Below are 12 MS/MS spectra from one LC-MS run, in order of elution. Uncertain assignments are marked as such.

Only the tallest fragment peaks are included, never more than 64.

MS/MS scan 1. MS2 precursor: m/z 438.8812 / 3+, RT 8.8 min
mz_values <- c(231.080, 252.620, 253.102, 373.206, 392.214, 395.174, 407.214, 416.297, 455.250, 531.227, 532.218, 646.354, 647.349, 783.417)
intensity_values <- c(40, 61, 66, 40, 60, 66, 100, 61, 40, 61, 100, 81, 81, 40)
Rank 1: HQEHHDDIKR
ID confidence: very likely
Elemental formula: C54H83N21O18
Mass error: -0.6 ppm
Intensity explained: 45%
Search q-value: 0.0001
Protein match: Spectrin alpha chain, erythrocytic 1 (Spta1, P08032)
Organism: Mus musculus
Measured neutral mass: 1313.622 Da
Interpreted peaks:
392.214: y6 2+
395.174: b3
416.297: y3
532.218: b4
646.354: y5
783.417: y6

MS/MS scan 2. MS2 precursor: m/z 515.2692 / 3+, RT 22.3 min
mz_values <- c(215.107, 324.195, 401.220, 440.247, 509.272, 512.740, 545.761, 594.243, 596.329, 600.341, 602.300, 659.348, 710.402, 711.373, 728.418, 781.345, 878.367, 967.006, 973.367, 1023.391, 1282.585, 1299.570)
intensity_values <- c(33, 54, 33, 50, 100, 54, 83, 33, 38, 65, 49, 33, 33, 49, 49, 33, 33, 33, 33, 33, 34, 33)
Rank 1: QVLIC[Carbamidomethyl]SDQPEAKR
ID confidence: very likely
Elemental formula: C64H110N20O22S
Mass error: +2.2 ppm
Intensity explained: 52%
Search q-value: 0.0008
Protein match: Metalloreductase STEAP3 (Steap3, Q8CI59)
Organism: Mus musculus
Measured neutral mass: 1542.786 Da
Interpreted peaks:
324.195: b3-NH3
509.272: precursor-H2O 3+
545.761: y9 2+
596.329: b5-H2O
600.341: y5
602.300: y10 2+
710.402: y6-H2O
711.373: y6-NH3
728.418: y6

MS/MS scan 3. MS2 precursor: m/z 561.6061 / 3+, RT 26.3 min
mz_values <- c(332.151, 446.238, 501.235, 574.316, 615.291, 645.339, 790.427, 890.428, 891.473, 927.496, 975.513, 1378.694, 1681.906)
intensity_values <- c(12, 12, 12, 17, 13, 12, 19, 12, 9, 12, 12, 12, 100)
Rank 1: KGFDRVSTEGSDQEK
ID confidence: toss-up
Measured neutral mass: 1681.796 Da
Interpreted peaks:
332.151: y6 2+
446.238: b8 2+
501.235: y4-H2O
790.427: b7
891.473: b8

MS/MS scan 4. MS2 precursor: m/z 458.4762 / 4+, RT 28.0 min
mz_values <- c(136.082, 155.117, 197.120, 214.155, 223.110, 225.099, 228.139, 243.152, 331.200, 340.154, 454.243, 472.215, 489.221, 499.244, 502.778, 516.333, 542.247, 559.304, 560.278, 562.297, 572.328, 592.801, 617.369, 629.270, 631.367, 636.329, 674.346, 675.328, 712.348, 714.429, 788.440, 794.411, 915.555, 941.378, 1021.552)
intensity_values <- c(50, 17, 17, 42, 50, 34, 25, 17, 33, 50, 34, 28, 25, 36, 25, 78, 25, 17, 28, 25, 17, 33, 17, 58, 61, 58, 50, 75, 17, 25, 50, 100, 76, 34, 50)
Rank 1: HSYTASYNIYDVNKR
ID confidence: very likely
Elemental formula: C81H119N23O26
Mass error: +3.3 ppm
Intensity explained: 38%
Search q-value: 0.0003
Protein match: Dipeptidyl peptidase 4 (Dpp4, P28843)
Organism: Mus musculus
Measured neutral mass: 1829.876 Da
Interpreted peaks:
225.099: b2
489.221: b4
516.333: y4
542.247: b5-H2O
592.801: y9 2+
629.270: b6-H2O
631.367: y5
636.329: y10 2+
794.411: y6
1021.552: y8

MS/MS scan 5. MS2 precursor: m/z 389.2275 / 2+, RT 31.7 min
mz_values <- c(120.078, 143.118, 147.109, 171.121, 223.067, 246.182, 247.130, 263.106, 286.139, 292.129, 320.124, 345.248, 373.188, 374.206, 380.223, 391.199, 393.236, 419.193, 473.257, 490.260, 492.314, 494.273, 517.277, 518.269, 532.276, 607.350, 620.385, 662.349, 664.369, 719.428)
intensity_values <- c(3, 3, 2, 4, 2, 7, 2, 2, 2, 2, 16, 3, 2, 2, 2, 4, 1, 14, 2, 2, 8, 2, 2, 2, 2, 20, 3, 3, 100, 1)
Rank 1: IGDFVVK
ID confidence: near certain
Elemental formula: C37H60N8O10
Mass error: -3.6 ppm
Intensity explained: 82%
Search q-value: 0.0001
Protein match: Sorbitol dehydrogenase (Sord, Q64442)
Organism: Mus musculus
Measured neutral mass: 776.440 Da
Interpreted peaks:
120.078: imm. F
143.118: a2
246.182: y2
286.139: b3
320.124: int. GDF
345.248: y3
380.223: precursor-H2O 2+
419.193: int. GDFV
492.314: y4
532.276: b5
607.350: y5
664.369: y6

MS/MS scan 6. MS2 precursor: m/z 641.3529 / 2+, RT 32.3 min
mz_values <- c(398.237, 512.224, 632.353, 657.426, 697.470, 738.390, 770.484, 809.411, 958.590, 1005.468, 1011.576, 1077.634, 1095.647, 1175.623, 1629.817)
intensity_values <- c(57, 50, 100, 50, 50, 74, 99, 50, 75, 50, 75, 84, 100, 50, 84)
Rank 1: ADHSTLLFHLK
ID confidence: very likely
Elemental formula: C59H92N16O16
Mass error: +2.7 ppm
Intensity explained: 51%
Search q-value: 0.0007
Protein match: Asialoglycoprotein receptor 2 (Asgr2, P24721)
Organism: Mus musculus
Measured neutral mass: 1280.691 Da
Interpreted peaks:
632.353: precursor-H2O 2+
738.390: b7
770.484: y6
958.590: y8
1077.634: y9-H2O
1095.647: y9

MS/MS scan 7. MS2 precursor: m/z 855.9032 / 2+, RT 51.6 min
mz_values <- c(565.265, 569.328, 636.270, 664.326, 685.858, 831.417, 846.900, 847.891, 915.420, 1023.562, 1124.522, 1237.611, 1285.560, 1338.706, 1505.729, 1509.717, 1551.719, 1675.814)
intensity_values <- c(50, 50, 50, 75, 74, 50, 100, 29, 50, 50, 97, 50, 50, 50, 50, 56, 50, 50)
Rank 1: NSGNTLTMEVVEASMK
ID confidence: very likely
Elemental formula: C69H119N19O27S2
Mass error: -2.7 ppm
Intensity explained: 42%
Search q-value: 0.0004
Measured neutral mass: 1709.792 Da
Interpreted peaks:
565.265: y5
664.326: y6
846.900: precursor-H2O 2+
1124.522: y10
1237.611: y11
1509.717: y14

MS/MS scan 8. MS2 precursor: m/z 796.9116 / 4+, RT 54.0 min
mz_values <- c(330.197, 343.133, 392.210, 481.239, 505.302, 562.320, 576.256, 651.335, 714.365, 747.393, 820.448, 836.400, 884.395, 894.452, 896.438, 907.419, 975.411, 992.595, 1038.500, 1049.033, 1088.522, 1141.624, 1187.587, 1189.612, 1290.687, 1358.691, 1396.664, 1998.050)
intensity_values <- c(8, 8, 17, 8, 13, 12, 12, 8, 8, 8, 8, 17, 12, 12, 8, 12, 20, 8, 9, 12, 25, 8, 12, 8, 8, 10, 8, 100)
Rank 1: ISHFSATAC[Carbamidomethyl]LVPIC[Carbamidomethyl]SLHGAAVTTVEGIGSTK
ID confidence: very likely
Elemental formula: C138H226N38O44S2
Mass error: +3.7 ppm
Intensity explained: 52%
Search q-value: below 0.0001
Protein match: Aldehyde oxidase 3 (Aox3, G3X982)
Organism: Mus musculus
Measured neutral mass: 3183.617 Da
Interpreted peaks:
392.210: y4
505.302: y5
562.320: y6
894.452: y18 2+
1038.500: b20-H2O 2+
1088.522: b10
1187.587: b11
1290.687: y14
1998.050: y20

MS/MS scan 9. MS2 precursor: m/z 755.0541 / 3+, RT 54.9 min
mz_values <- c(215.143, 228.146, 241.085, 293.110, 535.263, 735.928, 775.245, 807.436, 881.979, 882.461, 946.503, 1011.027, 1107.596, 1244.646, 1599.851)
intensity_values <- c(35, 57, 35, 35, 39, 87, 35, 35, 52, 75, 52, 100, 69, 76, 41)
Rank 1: EIEEYELLHTLNFDSVRR
ID confidence: very likely
Elemental formula: C100H155N27O33
Mass error: +5.5 ppm
Intensity explained: 62%
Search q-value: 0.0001
Protein match: Phospholipid-transporting ATPase 11C (Atp11c, Q9QZW0)
Organism: Mus musculus
Measured neutral mass: 2262.140 Da
Interpreted peaks:
215.143: a2
735.928: y12 2+
881.979: y14 2+
946.503: y15 2+
1011.027: y16 2+
1107.596: y9
1244.646: y10
1599.851: y13

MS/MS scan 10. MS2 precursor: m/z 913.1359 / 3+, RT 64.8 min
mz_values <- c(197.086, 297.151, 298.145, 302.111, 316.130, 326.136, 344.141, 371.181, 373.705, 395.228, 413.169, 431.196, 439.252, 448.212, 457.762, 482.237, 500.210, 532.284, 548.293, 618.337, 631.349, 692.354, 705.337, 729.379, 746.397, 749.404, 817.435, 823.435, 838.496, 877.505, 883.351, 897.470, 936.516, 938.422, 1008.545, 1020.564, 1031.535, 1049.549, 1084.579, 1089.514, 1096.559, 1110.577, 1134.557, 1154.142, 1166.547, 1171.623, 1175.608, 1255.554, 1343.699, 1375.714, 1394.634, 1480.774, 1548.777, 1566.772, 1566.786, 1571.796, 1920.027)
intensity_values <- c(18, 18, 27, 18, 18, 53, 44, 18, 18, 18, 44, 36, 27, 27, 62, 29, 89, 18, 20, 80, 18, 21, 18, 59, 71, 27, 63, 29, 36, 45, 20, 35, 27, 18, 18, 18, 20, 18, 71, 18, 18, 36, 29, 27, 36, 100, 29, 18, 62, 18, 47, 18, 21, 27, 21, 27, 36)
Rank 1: [Acetyl]-ATESSPLTTHVLDTASGLPAQGLC[Carbamidomethyl]LR
ID confidence: very likely
Elemental formula: C116H193N33O41S
Mass error: +3.9 ppm
Intensity explained: 45%
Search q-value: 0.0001
Protein match: 5-hydroxyisourate hydrolase (Urah, Q9CRB3)
Organism: Mus musculus
Measured neutral mass: 2736.386 Da
Interpreted peaks:
326.136: b3-H2O
344.141: b3
373.705: y6 2+
413.169: b4-H2O
618.337: y5
729.379: y6-NH3
746.397: y6
817.435: y7
897.470: y8-NH3
1084.579: y10
1110.577: y21 2+
1166.547: b11
1171.623: y11
1343.699: y13
1548.777: b15-H2O
1566.772: b15
1571.796: y15

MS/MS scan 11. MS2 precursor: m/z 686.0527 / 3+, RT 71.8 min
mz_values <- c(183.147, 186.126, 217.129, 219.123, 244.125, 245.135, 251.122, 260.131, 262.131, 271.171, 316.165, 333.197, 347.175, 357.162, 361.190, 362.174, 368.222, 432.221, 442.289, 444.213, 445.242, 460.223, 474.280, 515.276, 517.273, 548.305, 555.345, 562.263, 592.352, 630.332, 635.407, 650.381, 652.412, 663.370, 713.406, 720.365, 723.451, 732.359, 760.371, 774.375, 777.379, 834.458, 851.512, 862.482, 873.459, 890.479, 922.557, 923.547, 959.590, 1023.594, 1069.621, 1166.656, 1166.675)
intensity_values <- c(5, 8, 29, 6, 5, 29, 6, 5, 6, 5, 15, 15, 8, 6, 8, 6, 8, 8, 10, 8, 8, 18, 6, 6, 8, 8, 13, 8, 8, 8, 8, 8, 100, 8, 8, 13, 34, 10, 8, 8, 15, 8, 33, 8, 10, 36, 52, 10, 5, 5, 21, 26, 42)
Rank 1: M[Oxidation]VNVFLGIPFAQAPLGPLR
ID confidence: very likely
Elemental formula: C97H154N24O23S
Mass error: +1.1 ppm
Intensity explained: 54%
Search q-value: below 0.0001
Protein match: Carboxylesterase 3A (Ces3a, Q63880)
Organism: Mus musculus
Measured neutral mass: 2055.136 Da
Interpreted peaks:
316.165: int. PFA
361.190: int. NVF
368.222: y3-NH3
460.223: b4
652.412: y6
720.365: b6
723.451: y7
760.371: b7-NH3
851.512: y8
862.482: a8
873.459: b8-NH3
890.479: b8
922.557: y9
1069.621: y10
1166.675: y11

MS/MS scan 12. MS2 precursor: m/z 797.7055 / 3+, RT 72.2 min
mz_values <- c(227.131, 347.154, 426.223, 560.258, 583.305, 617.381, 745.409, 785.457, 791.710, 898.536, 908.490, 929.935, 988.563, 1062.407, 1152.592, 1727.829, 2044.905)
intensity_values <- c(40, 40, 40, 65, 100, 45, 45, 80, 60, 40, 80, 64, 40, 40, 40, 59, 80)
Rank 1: SGTTWMSEIMDMIYQGGKLDK
ID confidence: very likely
Elemental formula: C103H163N25O34S3
Mass error: -0.4 ppm
Intensity explained: 49%
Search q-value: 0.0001
Protein match: Sulfotransferase (Sult1a1, E9QNL5)
Organism: Mus musculus
Measured neutral mass: 2390.095 Da
Interpreted peaks:
347.154: b4
745.409: y7
791.710: precursor-H2O 3+
908.490: y8
929.935: y16 2+
1152.592: y10
1727.829: y15
2044.905: y17

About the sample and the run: The sample material stems from Mus musculus. Recorded for this sample: material: liver. enzyme=trypsin. Source instrument: TripleTOF 5600.